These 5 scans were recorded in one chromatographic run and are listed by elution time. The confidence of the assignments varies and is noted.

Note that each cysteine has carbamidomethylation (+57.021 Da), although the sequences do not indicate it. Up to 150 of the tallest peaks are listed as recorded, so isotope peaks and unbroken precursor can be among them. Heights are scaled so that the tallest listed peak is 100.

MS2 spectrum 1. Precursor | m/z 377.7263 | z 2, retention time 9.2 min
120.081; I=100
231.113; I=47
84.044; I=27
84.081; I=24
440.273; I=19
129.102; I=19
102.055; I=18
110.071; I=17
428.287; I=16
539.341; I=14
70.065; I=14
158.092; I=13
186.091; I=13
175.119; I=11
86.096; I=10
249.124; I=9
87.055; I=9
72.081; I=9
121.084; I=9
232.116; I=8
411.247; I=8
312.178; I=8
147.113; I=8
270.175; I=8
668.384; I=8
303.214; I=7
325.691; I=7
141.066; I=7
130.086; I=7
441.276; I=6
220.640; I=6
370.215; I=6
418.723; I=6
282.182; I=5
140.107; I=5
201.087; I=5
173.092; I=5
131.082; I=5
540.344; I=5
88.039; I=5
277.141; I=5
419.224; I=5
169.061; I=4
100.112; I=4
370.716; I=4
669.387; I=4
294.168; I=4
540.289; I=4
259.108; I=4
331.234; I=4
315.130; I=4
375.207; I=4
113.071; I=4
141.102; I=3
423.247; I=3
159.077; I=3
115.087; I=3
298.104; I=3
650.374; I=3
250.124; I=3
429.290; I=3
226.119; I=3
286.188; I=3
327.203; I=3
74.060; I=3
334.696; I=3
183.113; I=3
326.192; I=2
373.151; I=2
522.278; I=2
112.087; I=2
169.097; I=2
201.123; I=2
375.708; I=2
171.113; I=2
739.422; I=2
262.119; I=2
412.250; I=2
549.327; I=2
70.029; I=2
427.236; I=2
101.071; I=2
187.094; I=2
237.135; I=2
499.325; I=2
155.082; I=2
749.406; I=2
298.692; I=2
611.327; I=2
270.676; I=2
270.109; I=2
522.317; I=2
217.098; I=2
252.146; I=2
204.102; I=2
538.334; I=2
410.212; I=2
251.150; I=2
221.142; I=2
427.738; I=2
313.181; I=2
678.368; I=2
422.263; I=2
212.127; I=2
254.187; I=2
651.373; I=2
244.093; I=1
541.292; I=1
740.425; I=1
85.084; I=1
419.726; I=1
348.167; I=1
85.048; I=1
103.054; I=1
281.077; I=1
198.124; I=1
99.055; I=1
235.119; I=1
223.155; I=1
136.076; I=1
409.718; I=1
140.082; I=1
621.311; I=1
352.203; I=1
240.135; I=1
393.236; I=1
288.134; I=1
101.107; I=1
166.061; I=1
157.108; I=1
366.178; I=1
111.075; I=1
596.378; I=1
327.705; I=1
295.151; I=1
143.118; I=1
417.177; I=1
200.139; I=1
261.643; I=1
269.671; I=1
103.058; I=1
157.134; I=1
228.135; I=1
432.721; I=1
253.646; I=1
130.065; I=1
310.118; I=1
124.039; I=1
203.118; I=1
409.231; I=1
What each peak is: 147.113 [y1+] | 331.234 [y2+] | 428.287 [y3+] | 499.325 [y4+] | 596.378 [y5+] | 298.692 [y5++] | 159.077 [b2+] | 129.102 [y1-H2O+] | 130.086 [y1-NH3+] | 141.066 [b2-H2O+] | 131.082 [a2+] | 228.135 [a3+] | 70.065 [Imm-P] | 84.081 [Imm-K-NH3] | 101.107 [Imm-K] | 85.084 [Imm-K-NH3 iso1] | 429.290 [y3+ iso1]
First choice: SAPAPK[Propionyl]K
Confidence in the match: 0.40
Next best: none in contention
Neutral mass: 753.438 Da

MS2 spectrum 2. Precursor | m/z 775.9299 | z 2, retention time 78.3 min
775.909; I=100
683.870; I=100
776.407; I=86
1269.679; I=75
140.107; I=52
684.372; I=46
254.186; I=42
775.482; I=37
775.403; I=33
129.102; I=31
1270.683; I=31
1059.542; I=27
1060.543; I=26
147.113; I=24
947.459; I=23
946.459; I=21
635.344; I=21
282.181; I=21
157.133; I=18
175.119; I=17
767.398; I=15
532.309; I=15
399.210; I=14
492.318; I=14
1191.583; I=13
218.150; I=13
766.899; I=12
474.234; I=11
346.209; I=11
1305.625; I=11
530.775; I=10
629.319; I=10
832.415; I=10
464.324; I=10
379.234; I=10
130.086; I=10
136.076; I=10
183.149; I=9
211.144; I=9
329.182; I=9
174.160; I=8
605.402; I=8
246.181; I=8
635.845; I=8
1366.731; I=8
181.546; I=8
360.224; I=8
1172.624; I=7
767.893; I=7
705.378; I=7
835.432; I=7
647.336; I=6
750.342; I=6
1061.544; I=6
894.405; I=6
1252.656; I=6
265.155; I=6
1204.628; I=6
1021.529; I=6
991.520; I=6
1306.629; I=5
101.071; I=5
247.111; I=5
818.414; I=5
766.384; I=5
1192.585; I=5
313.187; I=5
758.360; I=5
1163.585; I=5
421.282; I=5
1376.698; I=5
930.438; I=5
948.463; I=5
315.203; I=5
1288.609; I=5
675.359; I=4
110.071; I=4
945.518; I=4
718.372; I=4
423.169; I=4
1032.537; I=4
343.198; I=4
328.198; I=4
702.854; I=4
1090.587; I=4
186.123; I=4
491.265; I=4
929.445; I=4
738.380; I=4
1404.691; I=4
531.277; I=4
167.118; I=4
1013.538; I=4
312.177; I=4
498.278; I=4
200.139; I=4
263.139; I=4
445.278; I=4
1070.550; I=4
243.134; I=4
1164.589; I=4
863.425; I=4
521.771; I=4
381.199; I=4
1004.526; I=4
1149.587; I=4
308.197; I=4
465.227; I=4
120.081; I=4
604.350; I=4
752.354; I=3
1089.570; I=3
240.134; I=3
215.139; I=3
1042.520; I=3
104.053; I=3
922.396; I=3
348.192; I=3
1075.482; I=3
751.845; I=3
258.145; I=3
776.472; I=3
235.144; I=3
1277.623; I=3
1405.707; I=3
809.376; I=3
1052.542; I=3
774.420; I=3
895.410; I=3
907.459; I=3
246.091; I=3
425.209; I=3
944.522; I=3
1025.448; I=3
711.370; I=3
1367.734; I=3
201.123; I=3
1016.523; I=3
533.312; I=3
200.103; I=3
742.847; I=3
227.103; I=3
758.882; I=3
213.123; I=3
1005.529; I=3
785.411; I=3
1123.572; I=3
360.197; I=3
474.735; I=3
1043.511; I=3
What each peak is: 147.113 [y1+] | 218.150 [y2+] | 346.209 [y3+] | 445.278 [y4+] | 532.309 [y5+] | 647.336 [y6+] | 718.372 [y7+] | 832.415 [y8+] | 946.459 [y9+] | 1059.542 [y10+] | 1172.624 [y11+] | 1269.679 [y12+] | 635.344 [y12++] | 1366.731 [y13+] | 683.870 [y13++] | 282.181 [b2+] | 379.234 [b3+] | 492.318 [b4+] | 605.402 [b5+] | 129.102 [y1-H2O+] | 130.086 [y1-NH3+] | 200.139 [y2-H2O+] | 201.123 [y2-NH3+] | 328.198 [y3-H2O+] | 329.182 [y3-NH3+] | 1042.520 [y10-NH3+] | 1252.656 [y12-NH3+] | 675.359 [y13-NH3++] | 265.155 [b2-NH3+] | 157.133 [a1+] | 254.186 [a2+] | 464.324 [a4+] | 183.149 [int. PL-CO] | 200.103 [int. QA] | 211.144 [int. PL] | 308.197 [int. PPL] | 421.282 [int. PPLL] | 101.071 [Imm-Q] | 533.312 [y5+ iso1] | 635.845 [y12++ iso1] | 684.372 [y13++ iso1] | 947.459 [y9+ iso1] | 948.463 [y9+ iso2] | 1060.543 [y10+ iso1] | 1061.544 [y10+ iso2] | 1270.683 [y12+ iso1] | 1367.734 [y13+ iso1]
First choice: K[Propionyl]PPLLNNADSVQAK
Confidence in the match: 0.90
Next best: none in contention
Molecular formula: C68H115N19O22; Calculated mass: 1549.8464 Da; Protein: Poly [ADP-ribose] polymerase 1 (PARP1, P09874); Neutral mass: 1549.845 Da

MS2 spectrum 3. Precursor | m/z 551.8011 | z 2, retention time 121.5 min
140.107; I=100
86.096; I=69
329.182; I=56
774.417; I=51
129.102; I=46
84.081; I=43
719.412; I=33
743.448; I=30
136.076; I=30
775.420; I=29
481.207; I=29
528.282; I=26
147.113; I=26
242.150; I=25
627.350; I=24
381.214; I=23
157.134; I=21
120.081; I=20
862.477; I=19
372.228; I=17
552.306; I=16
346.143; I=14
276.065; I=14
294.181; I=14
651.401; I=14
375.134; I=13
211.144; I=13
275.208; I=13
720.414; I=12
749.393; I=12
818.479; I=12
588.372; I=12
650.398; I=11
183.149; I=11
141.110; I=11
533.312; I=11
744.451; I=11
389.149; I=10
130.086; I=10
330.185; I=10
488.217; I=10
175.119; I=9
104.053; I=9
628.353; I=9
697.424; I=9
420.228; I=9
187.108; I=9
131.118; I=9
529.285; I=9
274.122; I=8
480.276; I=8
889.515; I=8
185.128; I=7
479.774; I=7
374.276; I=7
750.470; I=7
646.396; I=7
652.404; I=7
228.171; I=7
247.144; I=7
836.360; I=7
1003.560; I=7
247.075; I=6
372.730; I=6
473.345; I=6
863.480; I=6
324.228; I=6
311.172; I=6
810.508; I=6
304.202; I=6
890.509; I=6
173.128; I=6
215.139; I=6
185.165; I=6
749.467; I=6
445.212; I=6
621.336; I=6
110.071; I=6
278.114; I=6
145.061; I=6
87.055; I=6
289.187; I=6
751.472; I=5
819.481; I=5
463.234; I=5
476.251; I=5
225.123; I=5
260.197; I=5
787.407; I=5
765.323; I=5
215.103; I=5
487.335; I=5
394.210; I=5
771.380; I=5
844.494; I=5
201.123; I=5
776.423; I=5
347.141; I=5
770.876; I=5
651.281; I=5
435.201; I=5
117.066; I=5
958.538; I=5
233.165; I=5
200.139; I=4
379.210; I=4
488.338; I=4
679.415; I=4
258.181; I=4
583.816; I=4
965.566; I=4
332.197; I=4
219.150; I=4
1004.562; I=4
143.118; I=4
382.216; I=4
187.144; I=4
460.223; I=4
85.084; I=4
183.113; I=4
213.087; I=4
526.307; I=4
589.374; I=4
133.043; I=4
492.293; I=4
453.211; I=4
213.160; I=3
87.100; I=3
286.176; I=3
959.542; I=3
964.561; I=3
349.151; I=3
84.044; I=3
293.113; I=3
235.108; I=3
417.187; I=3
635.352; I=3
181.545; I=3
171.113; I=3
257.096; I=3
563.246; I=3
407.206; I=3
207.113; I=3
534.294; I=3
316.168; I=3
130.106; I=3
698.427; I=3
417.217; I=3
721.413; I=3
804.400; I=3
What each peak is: 147.113 [y1+] | 294.181 [y2+] | 381.214 [y3+] | 528.282 [y4+] | 627.350 [y5+] | 774.417 [y6+] | 958.538 [y7+] | 479.774 [y7++] | 145.061 [b2+] | 329.182 [b3+] | 476.251 [b4+] | 129.102 [y1-H2O+] | 130.086 [y1-NH3+] | 311.172 [b3-H2O+] | 117.066 [a2+] | 394.210 [int. FVF] | 84.081 [Imm-K-NH3] | 120.081 [Imm-F] | 85.084 [Imm-K-NH3 iso1] | 130.106 [y1-H2O+ iso1] | 330.185 [b3+ iso1] | 382.216 [y3+ iso1] | 480.276 [y7++ iso1] | 529.285 [y4+ iso1] | 628.353 [y5+ iso1] | 775.420 [y6+ iso1] | 776.423 [y6+ iso2] | 959.542 [y7+ iso1]
First choice: SGK[Propionyl]FVFSFK
Confidence in the match: 0.90
Next best: none in contention
Molecular formula: C55H79N11O13; Calculated mass: 1101.5859 Da; Protein: NEDD8-conjugating enzyme Ubc12 (UBE2M, P61081); Neutral mass: 1101.588 Da

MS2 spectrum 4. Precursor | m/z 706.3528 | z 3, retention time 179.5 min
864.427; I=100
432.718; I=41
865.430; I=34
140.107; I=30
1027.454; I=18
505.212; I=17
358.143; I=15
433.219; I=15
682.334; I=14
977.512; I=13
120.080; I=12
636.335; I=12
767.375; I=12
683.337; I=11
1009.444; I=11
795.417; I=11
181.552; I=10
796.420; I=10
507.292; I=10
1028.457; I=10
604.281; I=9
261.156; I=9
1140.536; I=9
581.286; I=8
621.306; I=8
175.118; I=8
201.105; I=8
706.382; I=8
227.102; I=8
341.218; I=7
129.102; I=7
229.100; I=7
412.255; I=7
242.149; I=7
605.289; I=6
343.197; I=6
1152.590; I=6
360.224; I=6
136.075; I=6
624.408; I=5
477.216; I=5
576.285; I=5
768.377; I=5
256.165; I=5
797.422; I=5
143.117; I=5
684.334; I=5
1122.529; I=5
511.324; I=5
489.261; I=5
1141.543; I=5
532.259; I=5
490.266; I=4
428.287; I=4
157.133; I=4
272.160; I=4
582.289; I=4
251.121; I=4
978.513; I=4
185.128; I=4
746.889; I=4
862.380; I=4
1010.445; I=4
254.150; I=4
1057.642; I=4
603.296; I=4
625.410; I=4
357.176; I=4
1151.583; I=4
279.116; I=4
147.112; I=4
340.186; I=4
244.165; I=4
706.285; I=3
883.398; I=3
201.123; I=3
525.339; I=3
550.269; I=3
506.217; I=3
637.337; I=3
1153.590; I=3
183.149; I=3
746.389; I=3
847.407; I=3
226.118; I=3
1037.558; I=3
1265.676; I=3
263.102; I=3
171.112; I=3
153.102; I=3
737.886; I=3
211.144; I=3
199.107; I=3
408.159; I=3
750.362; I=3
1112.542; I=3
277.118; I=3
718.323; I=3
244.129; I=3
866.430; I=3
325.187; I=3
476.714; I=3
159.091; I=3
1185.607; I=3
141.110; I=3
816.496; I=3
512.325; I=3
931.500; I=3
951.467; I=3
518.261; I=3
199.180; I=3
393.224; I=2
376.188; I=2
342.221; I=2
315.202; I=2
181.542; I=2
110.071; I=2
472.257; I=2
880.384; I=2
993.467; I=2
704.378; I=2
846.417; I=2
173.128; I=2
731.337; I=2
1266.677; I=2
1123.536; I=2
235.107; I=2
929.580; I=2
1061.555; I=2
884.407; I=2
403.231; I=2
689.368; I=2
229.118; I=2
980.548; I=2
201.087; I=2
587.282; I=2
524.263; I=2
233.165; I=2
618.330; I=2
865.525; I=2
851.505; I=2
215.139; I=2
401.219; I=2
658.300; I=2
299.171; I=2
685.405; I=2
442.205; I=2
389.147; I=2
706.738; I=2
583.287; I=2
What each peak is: 147.112 [y1+] | 261.156 [y2+] | 360.224 [y3+] | 507.292 [y4+] | 254.150 [y4++] | 636.335 [y5+] | 767.375 [y6+] | 864.427 [y7+] | 432.718 [y7++] | 977.512 [y8+] | 489.261 [y8++] | 279.116 [b2+] | 550.269 [b4+] | 621.306 [b5+] | 883.398 [b7+] | 442.205 [b7++] | 1027.454 [b9+] | 1140.536 [b10+] | 129.102 [y1-H2O+] | 244.129 [y2-NH3+] | 343.197 [y3-NH3+] | 618.330 [y5-H2O+] | 846.417 [y7-H2O+] | 847.407 [y7-NH3+] | 532.259 [b4-H2O+] | 603.296 [b5-H2O+] | 604.281 [b5-NH3+] | 750.362 [b6-H2O+] | 476.714 [b8-H2O++] | 1009.444 [b9-H2O+] | 1122.529 [b10-H2O+] | 251.121 [a2+] | 1112.542 [a10+] | 143.117 [int. GI-CO] | 171.112 [int. GI] | 183.149 [int. IP-CO] | 201.105 [int. PM-CO] | 211.144 [int. IP] | 229.100 [int. PM] | 235.107 [int. FS] | 244.165 [int. SK[Propionyl]-CO] | 256.165 [int. K[Propionyl]A] | 263.102 [int. FD] | 272.160 [int. SK[Propionyl]] | 277.118 [int. EF] | 358.143 [int. PME] | 376.188 [int. EFV] | 403.231 [int. K[Propionyl]AF] | 408.159 [int. MEF] | 490.266 [int. FSK[Propionyl]A] | 505.212 [int. PMEF] | 518.261 [int. K[Propionyl]AFD] | 718.323 [int. PMEFVN] | 120.080 [Imm-F] | 433.219 [y7++ iso1] | 506.217 [int. PMEF iso1] | 605.289 [b5-NH3+ iso1] | 637.337 [y5+ iso1] | 768.377 [y6+ iso1] | 865.430 [y7+ iso1] | 866.430 [y7+ iso2] | 884.407 [b7+ iso1] | 978.513 [y8+ iso1] | 1010.445 [b9-H2O+ iso1] | 1028.457 [b9+ iso1] | 1123.536 [b10-H2O+ iso1] | 1141.543 [b10+ iso1]
First choice: MFSK[Propionyl]AFDSGIIPMEFVNK
Confidence in the match: 0.90
Next best: none in contention
Molecular formula: C98H149N21O27S2; Calculated mass: 2116.0373 Da; Protein: ATP-citrate synthase (ACLY, P53396); Neutral mass: 2116.037 Da

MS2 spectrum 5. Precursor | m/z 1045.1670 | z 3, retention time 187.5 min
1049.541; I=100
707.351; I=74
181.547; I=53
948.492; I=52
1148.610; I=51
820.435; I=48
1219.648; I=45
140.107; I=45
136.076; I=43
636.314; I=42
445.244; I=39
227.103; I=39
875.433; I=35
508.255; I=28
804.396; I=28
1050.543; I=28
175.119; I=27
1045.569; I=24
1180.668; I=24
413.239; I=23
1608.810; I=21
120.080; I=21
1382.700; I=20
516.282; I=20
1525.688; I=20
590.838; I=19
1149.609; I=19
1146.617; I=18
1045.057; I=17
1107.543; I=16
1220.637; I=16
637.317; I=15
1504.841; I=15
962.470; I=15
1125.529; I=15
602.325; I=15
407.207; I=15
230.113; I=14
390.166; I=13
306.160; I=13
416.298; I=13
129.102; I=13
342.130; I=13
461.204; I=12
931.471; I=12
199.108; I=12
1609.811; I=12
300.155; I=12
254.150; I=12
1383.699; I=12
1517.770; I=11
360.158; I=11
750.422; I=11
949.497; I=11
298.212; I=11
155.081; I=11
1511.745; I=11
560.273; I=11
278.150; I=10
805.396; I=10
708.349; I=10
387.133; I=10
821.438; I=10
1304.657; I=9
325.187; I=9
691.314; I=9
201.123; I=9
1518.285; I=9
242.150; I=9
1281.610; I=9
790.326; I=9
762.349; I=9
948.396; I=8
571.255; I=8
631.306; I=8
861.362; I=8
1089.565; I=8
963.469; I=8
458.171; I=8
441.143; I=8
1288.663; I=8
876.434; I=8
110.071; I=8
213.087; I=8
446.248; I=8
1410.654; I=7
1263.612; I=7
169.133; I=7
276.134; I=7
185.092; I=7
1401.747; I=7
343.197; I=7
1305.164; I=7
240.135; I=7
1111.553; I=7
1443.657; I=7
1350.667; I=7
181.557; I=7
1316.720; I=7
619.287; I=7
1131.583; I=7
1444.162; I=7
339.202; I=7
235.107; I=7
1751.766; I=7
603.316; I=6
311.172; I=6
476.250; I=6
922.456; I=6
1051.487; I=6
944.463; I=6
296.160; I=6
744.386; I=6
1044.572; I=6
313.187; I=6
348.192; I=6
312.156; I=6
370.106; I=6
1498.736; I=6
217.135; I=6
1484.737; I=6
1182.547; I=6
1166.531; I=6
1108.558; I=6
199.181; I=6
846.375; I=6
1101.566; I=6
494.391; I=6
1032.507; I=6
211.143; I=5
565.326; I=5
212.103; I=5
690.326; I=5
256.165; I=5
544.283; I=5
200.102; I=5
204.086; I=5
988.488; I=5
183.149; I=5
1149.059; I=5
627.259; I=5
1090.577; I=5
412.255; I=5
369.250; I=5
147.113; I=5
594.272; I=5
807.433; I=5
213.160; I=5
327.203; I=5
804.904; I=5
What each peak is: 175.119 [y1+] | 306.160 [y2+] | 407.207 [y3+] | 508.255 [y4+] | 636.314 [y5+] | 707.351 [y6+] | 820.435 [y7+] | 948.492 [y8+] | 1049.541 [y9+] | 1148.610 [y10+] | 1219.648 [y11+] | 1382.700 [y12+] | 1511.745 [y13+] | 1608.810 [y14+] | 360.158 [b3+] | 804.396 [b6+] | 875.433 [b7+] | 962.470 [b8+] | 1125.529 [b9+] | 1182.547 [b10+] | 1281.610 [b11+] | 1410.654 [b12+] | 1525.688 [b13+] | 619.287 [y5-NH3+] | 690.326 [y6-NH3+] | 931.471 [y8-NH3+] | 1032.507 [y9-NH3+] | 1131.583 [y10-NH3+] | 944.463 [b8-H2O+] | 1263.612 [b11-H2O+] | 217.135 [a2+] | 185.092 [int. DP-CO] | 199.108 [int. PE-CO] | 200.102 [int. AQ] | 201.123 [int. VT] | 212.103 [int. TQ-H2O] | 213.087 [int. DP] | 227.103 [int. PE] | 230.113 [int. TQ] | 235.107 [int. YA] | 242.150 [int. QL] | 256.165 [int. K[Propionyl]A] | 313.187 [int. QLA] | 325.187 [int. K[Propionyl]AS-H2O] | 342.130 [int. EDP] | 343.197 [int. K[Propionyl]AS] | 348.192 [int. YK[Propionyl]] | 390.166 [int. PEY] | 445.244 [int. PYK[Propionyl]] | 461.204 [int. PEYA] | 516.282 [int. PYK[Propionyl]A] | 560.273 [int. DPYK[Propionyl]] | 603.316 [int. PYK[Propionyl]AS] | 136.076 [Imm-Y] | 446.248 [int. PYK[Propionyl] iso1] | 637.317 [y5+ iso1] | 708.349 [y6+ iso1] | 805.396 [b6+ iso1] | 821.438 [y7+ iso1] | 876.434 [b7+ iso1] | 949.497 [y8+ iso1] | 963.469 [b8+ iso1] | 1050.543 [y9+ iso1] | 1149.609 [y10+ iso1] | 1383.699 [y12+ iso1] | 1609.811 [y14+ iso1]
First choice: IMDPYK[Propionyl]ASYGVEDPEYAVTQLAQTTMR
Confidence in the match: 0.90
Next best: none in contention
Molecular formula: C138H213N33O46S2; Calculated mass: 3132.4784 Da; Protein: Stomatin-like protein 2, mitochondrial (STOML2, Q9UJZ1); Neutral mass: 3132.479 Da

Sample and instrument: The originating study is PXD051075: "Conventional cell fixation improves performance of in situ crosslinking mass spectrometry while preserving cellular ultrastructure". The study's record names Escherichia coli and Homo sapiens. Sample details: strain: A549; material: cells; treatment: no fixation; dose: 1 mM labeling reagent; time: 30 min labeling; medium: Ham's F-12K with 10% FBS. Digestion enzyme: trypsin. The instrument in this experiment was Orbitrap Eclipse; ions were fragmented by HCD.